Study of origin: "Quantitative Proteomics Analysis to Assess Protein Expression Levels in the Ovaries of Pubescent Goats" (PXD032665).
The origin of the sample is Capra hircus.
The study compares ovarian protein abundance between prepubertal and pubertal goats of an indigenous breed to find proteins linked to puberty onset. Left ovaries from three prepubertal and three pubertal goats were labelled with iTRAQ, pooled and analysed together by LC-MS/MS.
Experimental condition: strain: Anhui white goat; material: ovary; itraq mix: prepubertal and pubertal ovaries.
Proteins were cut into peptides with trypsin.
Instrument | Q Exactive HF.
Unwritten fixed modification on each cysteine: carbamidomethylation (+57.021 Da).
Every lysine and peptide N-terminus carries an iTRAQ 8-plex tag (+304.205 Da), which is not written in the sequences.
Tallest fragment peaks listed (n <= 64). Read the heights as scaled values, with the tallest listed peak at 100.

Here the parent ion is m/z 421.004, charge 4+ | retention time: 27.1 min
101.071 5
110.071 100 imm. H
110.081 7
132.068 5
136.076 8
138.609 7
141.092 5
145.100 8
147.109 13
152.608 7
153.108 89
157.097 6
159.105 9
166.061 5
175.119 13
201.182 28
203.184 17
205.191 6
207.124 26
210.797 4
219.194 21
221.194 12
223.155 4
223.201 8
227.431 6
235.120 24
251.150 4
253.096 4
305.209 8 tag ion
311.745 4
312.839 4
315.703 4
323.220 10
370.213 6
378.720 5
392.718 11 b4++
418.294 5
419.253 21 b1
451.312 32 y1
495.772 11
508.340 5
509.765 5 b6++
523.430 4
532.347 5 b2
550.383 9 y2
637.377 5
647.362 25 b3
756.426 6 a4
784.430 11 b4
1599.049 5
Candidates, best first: {"NLDHPHIVK": 0.99}
Elemental formula: C62[13C]14H125N21[15N]2O19 | Calculated mass: 1679.9932 Da | Cleavages seen: 7 of 8 | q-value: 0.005 | Neutral mass: 1679.987 Da